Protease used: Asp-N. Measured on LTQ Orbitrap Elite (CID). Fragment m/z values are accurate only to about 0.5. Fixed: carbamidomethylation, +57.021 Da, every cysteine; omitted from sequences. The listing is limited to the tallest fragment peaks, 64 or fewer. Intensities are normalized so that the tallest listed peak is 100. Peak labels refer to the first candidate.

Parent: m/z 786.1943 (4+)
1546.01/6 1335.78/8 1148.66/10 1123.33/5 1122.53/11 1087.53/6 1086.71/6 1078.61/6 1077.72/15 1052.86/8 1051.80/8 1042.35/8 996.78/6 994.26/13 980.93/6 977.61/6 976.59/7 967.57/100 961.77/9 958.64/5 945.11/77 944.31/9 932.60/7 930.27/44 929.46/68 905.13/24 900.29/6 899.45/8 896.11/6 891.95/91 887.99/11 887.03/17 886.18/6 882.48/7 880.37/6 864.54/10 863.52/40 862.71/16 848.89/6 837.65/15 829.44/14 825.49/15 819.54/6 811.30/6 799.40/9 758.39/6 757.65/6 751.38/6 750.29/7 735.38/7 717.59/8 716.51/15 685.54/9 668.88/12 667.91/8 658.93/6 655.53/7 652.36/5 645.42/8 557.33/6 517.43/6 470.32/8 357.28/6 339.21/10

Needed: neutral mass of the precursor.
3140.748 Da, the result of (m/z minus 1.00728) times 4.

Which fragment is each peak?
y25 3+ (891.95), y26 3+ (929.46), y8 (863.52), y16 2+ (887.03), y24 3+ (862.71), y15 2+ (837.65), y7 (716.51), y10 (1077.72), y18 2+ (994.26), y21 2+ (1122.53), b3-H2O (339.21), y8 isotope (864.54), y11 (1148.66), b13 2+ (685.54), y17 2+ (944.31), b15 2+ (799.40), y6 (645.42), b4 (470.32), b8 (899.45), y12 2+ (667.91), y7 isotope (717.59), b8-NH3 (882.48), y9 (976.59), b3 (357.28), y10 isotope (1078.61), y5 (517.43), b5 (557.33), y20 2+ (1086.71), b8 isotope (900.29), y9-H2O (958.64), b6-H2O (652.36)

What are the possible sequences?
1. DKLLSLTKAANVDVEPIWATIFAKALEGK	high, 99%

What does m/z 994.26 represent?
The ion y18 2+ gives the peak at m/z 994.26; it corresponds to the last 18 residues (VDVEPIWATIFAKALEGK), charge 2+.

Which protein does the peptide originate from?
Large ribosomal subunit protein P1B (rpp102, P17477), residues 25 to 53 (shared; other genes: 1).